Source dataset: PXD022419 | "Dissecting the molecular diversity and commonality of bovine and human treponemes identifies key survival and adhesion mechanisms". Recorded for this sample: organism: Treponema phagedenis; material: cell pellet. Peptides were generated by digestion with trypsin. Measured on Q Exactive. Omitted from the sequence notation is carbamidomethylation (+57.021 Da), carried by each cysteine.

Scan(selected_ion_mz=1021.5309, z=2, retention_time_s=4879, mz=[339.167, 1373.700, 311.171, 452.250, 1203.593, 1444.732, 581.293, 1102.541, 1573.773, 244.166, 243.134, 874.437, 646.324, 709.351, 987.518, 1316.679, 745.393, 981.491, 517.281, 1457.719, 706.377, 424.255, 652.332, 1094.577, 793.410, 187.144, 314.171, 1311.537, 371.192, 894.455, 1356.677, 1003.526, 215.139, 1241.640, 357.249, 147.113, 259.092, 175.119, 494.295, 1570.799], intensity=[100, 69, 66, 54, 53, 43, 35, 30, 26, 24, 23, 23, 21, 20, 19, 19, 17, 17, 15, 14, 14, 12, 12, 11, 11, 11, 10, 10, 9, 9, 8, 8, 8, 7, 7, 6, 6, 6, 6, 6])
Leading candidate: QGAVLEAGLTDIEVECLPK [very high, 99%]
Mods: only the fixed ones
Calculated mass: 2041.0402 Da
Error: +3.5 ppm
Share of listed intensity explained: 77%
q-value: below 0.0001
Source protein: Large ribosomal subunit protein bL25 (rplY, A0A0B7GS07)
Neutral mass: 2041.047 Da
Residues whose order the peaks leave open: Q1-L5
Explained peaks:
147.113 → y(1)
187.144 → internal-LT-CO
215.139 → internal-LT
243.134 → internal-LE
244.166 → y(2)
314.171 → internal-LEA
339.167 → b(4)-NH3
357.249 → y(3)
371.192 → internal-LEAG
452.250 → b(5)-NH3
517.281 → y(4)
581.293 → b(6)-NH3
646.324 → y(5)
652.332 → b(7)-NH3
709.351 → b(8)-NH3
745.393 → y(6)
874.437 → y(7)
987.518 → y(8)
1102.541 → y(9)
1203.593 → y(10)
1316.679 → y(11)
1356.677 → y(12)-NH3
1373.700 → y(12)
1444.732 → y(13)
1573.773 → y(14)